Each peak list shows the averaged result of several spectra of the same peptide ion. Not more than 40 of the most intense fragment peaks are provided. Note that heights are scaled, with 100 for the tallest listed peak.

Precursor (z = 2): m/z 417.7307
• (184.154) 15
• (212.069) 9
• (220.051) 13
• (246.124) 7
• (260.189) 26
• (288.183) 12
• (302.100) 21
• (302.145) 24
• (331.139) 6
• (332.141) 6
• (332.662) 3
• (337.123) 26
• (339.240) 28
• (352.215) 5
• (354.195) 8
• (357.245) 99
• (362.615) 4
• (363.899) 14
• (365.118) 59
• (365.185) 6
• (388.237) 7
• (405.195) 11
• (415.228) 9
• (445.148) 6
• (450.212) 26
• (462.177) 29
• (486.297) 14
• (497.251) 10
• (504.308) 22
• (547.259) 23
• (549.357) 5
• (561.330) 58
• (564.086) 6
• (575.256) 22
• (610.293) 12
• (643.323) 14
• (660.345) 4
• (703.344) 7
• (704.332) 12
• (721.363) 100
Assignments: a2 (246.12); y2 (260.19); internal GFP (302.15); b3 (331.14); y3-18 (339.24); y3 (357.25); internal C[+57.0215]GF (365.12); internal GFPL (415.23); internal C[+57.0215]GFP (462.18); y4-18 (486.30); y4 (504.31); a5 (547.26); y5 (561.33); b5 (575.26); y6-17 (704.33); y6 (721.36)
Interpretation: LC[+57.0215]GFPLK
Est. probability: 0.99
Modified residues: carbamidomethylation on C2
Molecular formula: C39H63N9O9S
Calculated monoisotopic mass: 833.4469 Da
Bonds covered: 5 of 6

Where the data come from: Sample source (organism): Zea mays. Tandem mass spectra were obtained by CID.